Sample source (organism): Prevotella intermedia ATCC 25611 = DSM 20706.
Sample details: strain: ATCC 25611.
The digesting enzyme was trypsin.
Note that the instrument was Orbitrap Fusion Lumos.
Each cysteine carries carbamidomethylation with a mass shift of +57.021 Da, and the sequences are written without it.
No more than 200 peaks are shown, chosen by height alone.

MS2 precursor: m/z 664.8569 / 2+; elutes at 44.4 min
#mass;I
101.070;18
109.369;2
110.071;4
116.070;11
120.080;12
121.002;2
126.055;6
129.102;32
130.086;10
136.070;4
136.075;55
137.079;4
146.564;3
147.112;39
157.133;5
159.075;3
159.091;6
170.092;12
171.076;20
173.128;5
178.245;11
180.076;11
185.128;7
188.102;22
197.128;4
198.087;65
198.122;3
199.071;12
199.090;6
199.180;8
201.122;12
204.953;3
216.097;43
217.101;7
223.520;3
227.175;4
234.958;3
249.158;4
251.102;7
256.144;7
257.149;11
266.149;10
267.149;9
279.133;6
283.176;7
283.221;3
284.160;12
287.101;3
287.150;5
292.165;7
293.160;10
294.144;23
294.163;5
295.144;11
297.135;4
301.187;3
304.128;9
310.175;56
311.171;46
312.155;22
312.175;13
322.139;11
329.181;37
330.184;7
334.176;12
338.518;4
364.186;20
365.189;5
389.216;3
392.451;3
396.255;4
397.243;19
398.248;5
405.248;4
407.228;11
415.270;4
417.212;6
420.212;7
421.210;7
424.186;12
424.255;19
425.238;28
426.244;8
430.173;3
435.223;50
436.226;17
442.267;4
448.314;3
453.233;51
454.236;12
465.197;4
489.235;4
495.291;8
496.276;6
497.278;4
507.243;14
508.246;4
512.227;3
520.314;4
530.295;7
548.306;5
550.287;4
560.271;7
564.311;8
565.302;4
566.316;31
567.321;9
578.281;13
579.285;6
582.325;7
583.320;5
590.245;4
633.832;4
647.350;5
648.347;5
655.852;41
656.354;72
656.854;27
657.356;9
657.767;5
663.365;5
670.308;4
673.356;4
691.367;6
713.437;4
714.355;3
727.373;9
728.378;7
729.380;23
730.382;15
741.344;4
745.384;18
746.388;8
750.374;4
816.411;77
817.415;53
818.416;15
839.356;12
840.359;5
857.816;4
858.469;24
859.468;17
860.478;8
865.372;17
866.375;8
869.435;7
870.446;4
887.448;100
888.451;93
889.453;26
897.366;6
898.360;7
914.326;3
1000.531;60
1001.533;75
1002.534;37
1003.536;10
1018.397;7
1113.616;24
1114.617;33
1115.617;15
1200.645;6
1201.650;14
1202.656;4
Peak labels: 887.45 [y(7)], 888.45 [y(7) iso1], 816.41 [y(6)], 1001.53 [b(9)-H2O], 198.09 [b(2)-H2O], 1000.53 [y(8)], 310.18 [y(2)], 136.08 [immonium Y], 817.42 [y(6) iso1], 453.23 [y(3)], 435.22 [y(3)-H2O], 311.17 [b(3)-H2O], 216.10 [b(2)], 655.85 [p-H2O++], 147.11 [y(1)], 329.18 [b(3)], 1002.53 [b(9)-H2O iso1], 129.10 [y(1)-H2O], 566.32 [y(4)], 425.24 [b(4)-NH3], 889.45 [y(7) iso2], 858.47 [b(8)-H2O], 1113.62 [y(9)], 729.38 [y(5)], 312.16 [b(3)-NH3], 188.10 [a(2)], 364.19 [int. SYI], 424.26 [b(4)-H2O], 101.07 [a(1)], 745.38 [b(7)-H2O], 436.23 [y(3)-H2O iso1], 859.47 [b(8)-H2O iso1], 730.38 [y(5) iso1], 818.42 [y(6) iso2], 507.24 [int. SYIE[Methyl]], 312.18 [b(3)-H2O iso1], 199.07 [b(2)-NH3], 201.12 [int. SI], 454.24 [y(3) iso1], 322.14 [int. ASY], 257.15 [int. IE[Methyl]], 130.09 [y(1)-NH3], 1003.54 [b(9)-H2O iso2], 304.13 [int. ASY-H2O], 567.32 [y(4) iso1], 746.39 [b(7)-H2O iso1], 426.24 [b(4)-NH3 iso1], 860.48 [b(8)-H2O iso2], 199.18 [int. IL-CO], 495.29 [b(5)-H2O], 330.18 [b(3) iso1], 420.21 [int. YIE[Methyl]], 869.44 [y(7)-H2O], 251.10 [int. SY], 582.33 [b(6)-H2O], 292.17 [y(2)-H2O], 185.13 [int. LA], 217.10 [b(2) iso1], 199.09 [b(2)-H2O iso1], 1200.65 [y(10)], 496.28 [b(5)-NH3], 173.13 [int. SI-CO], 365.19 [int. SYI iso1], 157.13 [int. LA-CO], 548.31 [y(4)-H2O], 508.25 [int. SYIE[Methyl] iso1], 870.45 [y(7)-H2O iso1], 442.27 [b(4)], 227.18 [int. IL], 137.08 [immonium Y iso1], 301.19 [a(3)], 159.08 [int. AS]
Candidate: QSILASYIE[Methyl]YK
Match probability: 90%
Chemical formula: C62H97N13O19
Theoretical neutral mass: 1327.7024 Da
Precursor error: -2.3 ppm
Matched intensity: 69%
Bonds covered: 10 of 10
Neutral mass: 1327.699 Da